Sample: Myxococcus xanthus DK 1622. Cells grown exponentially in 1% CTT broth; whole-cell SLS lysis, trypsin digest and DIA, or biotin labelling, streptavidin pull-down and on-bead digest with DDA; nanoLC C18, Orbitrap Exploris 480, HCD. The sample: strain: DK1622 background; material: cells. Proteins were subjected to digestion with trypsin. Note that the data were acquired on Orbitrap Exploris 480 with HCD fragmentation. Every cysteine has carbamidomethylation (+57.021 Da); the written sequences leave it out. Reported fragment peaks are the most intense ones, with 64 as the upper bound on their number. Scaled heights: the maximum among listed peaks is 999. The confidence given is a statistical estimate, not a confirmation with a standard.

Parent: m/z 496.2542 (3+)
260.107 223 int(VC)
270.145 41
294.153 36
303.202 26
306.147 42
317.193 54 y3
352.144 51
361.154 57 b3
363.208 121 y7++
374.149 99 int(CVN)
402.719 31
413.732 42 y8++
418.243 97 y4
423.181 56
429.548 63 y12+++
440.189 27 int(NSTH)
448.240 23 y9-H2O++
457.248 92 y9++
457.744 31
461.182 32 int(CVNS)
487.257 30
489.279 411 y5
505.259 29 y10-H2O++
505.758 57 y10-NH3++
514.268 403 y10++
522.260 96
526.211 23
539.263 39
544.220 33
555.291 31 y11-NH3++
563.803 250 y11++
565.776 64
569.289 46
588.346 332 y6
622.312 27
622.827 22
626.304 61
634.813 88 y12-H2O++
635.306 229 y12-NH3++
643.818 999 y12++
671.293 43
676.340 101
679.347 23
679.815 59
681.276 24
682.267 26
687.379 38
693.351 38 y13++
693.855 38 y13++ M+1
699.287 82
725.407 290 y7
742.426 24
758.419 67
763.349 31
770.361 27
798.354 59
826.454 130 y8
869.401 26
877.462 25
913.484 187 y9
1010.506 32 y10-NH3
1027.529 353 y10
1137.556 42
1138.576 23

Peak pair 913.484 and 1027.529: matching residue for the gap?
The gap is 114.045, which matches asparagine (N), residue mass 114.043.

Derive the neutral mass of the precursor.
Applying (m/z − 1.00728) × 3 yields 1485.741 Da.

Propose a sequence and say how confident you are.
TVCVNSTHVATAAR (99%)